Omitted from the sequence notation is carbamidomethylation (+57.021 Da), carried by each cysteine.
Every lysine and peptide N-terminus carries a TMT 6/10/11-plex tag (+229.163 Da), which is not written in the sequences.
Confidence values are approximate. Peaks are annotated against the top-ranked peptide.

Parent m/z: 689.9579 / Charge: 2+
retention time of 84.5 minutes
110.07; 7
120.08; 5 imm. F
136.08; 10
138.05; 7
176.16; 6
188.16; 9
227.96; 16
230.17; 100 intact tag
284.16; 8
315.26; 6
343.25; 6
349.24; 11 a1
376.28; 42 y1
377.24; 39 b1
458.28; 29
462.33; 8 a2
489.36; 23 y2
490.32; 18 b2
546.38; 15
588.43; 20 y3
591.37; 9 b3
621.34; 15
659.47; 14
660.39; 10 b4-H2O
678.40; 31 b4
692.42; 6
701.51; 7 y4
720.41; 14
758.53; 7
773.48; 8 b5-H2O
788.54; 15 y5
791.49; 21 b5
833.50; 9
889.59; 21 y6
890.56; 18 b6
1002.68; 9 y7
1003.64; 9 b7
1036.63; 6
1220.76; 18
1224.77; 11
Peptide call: FITSIVLK, probability 0.99
Calculated monoisotopic mass: 1377.9001 Da; Error: +0.8 ppm; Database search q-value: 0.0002; Protein's organism: Drosophila melanogaster

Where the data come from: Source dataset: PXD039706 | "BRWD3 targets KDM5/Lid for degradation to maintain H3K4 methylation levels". Sample from Drosophila melanogaster. Conditions of this sample: material: embryos; time: 18-24 h after egg laying; extract: anti-HA immunoprecipitation; mixed conditions: BRWD3-HA IP and Oregon-R control IP, 3 replicates each. The protease used was trypsin. Which instrument and fragmentation? Orbitrap Fusion and HCD.